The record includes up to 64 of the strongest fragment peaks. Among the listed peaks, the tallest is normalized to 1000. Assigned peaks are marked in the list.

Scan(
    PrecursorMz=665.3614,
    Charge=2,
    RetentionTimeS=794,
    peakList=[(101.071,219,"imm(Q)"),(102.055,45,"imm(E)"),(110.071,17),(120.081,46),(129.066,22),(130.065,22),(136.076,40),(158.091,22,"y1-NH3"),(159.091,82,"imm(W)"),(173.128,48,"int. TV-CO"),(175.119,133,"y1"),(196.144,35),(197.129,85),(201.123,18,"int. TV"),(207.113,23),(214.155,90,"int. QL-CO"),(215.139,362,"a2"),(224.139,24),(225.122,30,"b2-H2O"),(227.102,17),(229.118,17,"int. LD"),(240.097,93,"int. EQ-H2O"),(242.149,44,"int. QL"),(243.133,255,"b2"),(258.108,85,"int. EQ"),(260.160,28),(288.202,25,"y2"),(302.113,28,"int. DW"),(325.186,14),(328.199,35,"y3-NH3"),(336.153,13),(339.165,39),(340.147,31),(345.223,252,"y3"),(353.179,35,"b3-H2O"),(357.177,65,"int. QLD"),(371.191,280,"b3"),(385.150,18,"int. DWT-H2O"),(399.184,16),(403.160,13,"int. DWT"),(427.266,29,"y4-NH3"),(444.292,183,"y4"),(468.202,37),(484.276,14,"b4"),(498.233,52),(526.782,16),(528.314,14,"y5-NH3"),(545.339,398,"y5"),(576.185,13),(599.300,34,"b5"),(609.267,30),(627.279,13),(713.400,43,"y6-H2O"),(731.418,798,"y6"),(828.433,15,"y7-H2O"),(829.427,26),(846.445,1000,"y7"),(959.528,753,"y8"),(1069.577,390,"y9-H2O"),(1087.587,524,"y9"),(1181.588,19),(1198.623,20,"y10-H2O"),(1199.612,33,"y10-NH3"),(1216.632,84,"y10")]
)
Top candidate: LEQLDWTVGLR 99%
Mods: none
Formula: C60H96N16O18
Share of listed intensity explained: 91%
Bond coverage: 10 of 10
Order not fixed by the main ion series: none

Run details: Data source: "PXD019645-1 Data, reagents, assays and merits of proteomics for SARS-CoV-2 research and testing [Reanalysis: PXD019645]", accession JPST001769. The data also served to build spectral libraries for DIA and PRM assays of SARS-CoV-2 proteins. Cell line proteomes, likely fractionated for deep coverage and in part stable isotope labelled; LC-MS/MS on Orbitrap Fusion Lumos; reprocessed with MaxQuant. The protease here was trypsin. Spectrometer: Orbitrap Fusion Lumos.